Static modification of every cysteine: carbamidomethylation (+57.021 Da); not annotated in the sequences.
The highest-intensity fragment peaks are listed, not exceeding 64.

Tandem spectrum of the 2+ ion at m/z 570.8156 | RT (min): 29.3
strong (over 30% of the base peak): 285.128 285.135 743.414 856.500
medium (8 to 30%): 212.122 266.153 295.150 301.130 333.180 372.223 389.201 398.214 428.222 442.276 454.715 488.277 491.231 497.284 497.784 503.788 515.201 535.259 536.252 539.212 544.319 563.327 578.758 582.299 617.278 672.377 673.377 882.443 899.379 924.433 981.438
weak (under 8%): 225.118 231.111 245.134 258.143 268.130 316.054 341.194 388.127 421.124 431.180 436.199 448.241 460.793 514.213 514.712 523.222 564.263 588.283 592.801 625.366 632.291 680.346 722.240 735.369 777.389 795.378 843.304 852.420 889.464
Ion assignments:
b2 285.14
b3 398.21
y4-NH3 428.22
y9^2 497.28
y9^2 M+1 497.78
y5 544.32
y6 672.38
y7 743.41
y8 856.50
Top hit: FHLAQVNVGR (near certain)
Elemental formula: C51H81N17O13
Calculated mass: 1139.6200 Da
Share of listed intensity explained: 38%
Cleavages seen: 5 of 9
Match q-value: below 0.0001
Organism: Caulobacter vibrioides
Neutral mass: 1139.617 Da
Order not shown by the fragments: V6-R10

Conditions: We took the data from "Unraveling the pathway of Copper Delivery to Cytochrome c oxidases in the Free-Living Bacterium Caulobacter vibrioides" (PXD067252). Organism(s): Caulobacter vibrioides NA1000. The sample: strain: NA1000; material: whole cells. Digestion: trypsin. Spectra from timsTOF Pro.